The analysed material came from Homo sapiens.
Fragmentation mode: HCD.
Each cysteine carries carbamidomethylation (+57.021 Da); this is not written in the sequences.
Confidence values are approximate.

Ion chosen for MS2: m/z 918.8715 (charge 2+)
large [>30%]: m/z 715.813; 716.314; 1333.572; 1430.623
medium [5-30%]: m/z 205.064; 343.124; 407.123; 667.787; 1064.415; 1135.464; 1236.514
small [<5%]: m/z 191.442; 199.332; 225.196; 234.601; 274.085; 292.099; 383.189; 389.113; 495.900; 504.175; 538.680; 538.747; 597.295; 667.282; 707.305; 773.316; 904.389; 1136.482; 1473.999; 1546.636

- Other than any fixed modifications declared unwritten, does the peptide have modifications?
  Yes, the peptide bears oxidation on M1.

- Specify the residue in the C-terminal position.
  Arginine, written R.

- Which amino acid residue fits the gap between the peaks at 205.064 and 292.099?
  The observed gap, 87.035, agrees with the residue mass of serine (S), 87.032.

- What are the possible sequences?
  M(ox)GSDPPTACCFSYTAR 99%

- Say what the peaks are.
  597.295 y5 | 904.389 y7 | 1064.415 y8 | 1135.464 y9 | 1236.514 y10 | 1333.572 y11 | 667.282 y11(2+) | 1430.623 y12 | 715.813 y12(2+) | 205.064 b2 | 292.099 b3 | 407.123 b4 | 504.175 b5 | 773.316 b8 | 707.305 y12-NH3(2+) | 274.085 b3-H2O | 343.124 b4-CH4SO | 389.113 b4-H2O | 667.787 y11(2+) isotope | 716.314 y12(2+) isotope

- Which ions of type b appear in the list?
  b2, b3, b4, b5 and b8.